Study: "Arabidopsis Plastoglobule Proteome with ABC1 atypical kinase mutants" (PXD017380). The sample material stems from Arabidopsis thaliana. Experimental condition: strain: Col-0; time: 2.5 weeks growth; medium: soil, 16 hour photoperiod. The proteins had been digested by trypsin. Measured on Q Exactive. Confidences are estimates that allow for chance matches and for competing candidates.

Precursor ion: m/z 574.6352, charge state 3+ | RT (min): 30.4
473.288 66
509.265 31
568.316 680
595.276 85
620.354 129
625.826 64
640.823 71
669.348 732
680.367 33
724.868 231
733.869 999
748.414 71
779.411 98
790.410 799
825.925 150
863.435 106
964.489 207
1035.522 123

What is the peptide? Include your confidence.
AALESDTRVLAYEAGR 99%

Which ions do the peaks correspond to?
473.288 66 ?
509.265 31 ?
568.316 680 y10++
595.276 85 y5
620.354 129 ?
625.826 64 y11++
640.823 71 ?
669.348 732 y12++
680.367 33 ?
724.868 231 y13-H2O++
733.869 999 y13++
748.414 71 ?
779.411 98 y7
790.410 799 y14++
825.925 150 y15++
863.435 106 ?
964.489 207 ?
1035.522 123 ?
Likely also present: LATDQFGLQR (2+, m/z 574.81): 473.288 y4 | 620.354 y5 | 748.414 y6 | 863.435 y7 | 964.489 y8 | 1035.522 y9